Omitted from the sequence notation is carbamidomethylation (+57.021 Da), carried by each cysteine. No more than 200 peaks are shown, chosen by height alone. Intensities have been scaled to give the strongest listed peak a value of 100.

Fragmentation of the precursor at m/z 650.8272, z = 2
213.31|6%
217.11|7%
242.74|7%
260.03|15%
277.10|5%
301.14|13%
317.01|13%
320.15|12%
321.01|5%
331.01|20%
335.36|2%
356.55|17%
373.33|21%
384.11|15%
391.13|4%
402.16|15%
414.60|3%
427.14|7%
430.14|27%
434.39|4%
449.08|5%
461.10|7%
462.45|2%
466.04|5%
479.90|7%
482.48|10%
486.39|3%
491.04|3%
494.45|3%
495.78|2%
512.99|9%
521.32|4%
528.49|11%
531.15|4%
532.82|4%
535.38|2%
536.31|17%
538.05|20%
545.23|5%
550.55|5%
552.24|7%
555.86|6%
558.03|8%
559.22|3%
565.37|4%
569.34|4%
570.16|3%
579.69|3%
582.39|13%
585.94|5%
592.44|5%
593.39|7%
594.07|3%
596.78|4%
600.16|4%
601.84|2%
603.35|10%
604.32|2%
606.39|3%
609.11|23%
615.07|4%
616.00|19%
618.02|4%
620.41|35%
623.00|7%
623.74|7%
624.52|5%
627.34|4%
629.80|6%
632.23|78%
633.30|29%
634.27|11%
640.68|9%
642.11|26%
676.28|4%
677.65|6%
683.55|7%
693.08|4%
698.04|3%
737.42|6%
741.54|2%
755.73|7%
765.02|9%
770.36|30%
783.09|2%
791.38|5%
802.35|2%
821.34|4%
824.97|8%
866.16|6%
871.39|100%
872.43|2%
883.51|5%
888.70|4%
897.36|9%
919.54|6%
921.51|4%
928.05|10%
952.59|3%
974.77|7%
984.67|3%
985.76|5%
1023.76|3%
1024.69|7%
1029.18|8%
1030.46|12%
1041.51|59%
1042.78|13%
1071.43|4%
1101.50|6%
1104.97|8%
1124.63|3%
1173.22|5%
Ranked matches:
  VCGITSFYTPR, probability 0.99
Modifications: only the fixed ones
Chemical formula: C58H89N15O17S
Calculated mass: 1299.6282 Da
Precursor mass error: +9.0 ppm
Bonds covered: 6 of 10
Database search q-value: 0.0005
Assigned peaks: b2 (260.03), b3 (317.01), y3 (373.33), a4 (402.16), b4 (430.14), b5 (531.15), y4 (536.31), b6-H2O (600.16), precursor-H2O(2+) (642.11), y6 (770.36), y7 (871.39), y7+i (872.43), y9 (1041.51)

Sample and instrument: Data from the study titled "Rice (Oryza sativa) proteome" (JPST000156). The analysed material came from Oryza sativa. The peptides come from proteins digested with trypsin. The mass spectrometer used for acquisition was LTQ Orbitrap. Low-resolution MS/MS; allow 0.5 m/z on fragment masses.